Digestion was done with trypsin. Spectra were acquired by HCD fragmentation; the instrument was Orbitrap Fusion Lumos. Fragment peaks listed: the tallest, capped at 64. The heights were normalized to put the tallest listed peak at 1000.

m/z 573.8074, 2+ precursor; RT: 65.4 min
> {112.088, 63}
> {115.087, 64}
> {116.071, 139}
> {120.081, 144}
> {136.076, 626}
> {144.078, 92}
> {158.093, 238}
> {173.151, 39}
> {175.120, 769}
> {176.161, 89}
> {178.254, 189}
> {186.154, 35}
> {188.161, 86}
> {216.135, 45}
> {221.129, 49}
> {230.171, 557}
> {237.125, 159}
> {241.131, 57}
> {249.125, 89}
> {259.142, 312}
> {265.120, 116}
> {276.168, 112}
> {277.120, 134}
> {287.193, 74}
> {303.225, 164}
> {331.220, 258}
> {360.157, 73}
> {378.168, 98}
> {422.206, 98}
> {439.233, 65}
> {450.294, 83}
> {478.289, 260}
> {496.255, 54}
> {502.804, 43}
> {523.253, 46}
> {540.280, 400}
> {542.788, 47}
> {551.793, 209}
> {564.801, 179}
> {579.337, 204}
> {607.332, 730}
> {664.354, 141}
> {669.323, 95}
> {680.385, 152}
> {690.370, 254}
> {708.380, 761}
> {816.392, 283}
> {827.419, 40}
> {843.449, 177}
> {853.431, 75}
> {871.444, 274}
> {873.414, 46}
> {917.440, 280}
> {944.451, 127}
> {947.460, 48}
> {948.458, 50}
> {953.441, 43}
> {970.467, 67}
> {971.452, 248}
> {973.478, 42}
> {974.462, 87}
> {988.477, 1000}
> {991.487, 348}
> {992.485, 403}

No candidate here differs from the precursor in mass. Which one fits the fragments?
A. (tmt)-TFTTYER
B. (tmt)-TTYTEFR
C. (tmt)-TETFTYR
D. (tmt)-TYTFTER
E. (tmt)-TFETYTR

(tmt)-TFETYTR, labeled E.

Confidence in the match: 99%
Fragment ions:
ion	m/z
R-17 immonium	112.09
F immonium	120.08
Y immonium	136.08
y1-17	158.09
y1	175.12
tag ion	230.17
int TY-28	237.13
int FE-28	249.13
y2-17	259.14
int TY	265.12
y2	276.17
int FE	277.12
a1	303.23
b1	331.22
int FET-18	360.16
int FET	378.17
y3-17	422.21
y3	439.23
a2	450.29
b2	478.29
y4-17	523.25
y4	540.28
parent-18^2	564.80
a3	579.34
b3	607.33
y5	669.32
a4	680.39
b4-18	690.37
b4	708.38
y6	816.39
a5	843.45
b5-18	853.43
b5	871.44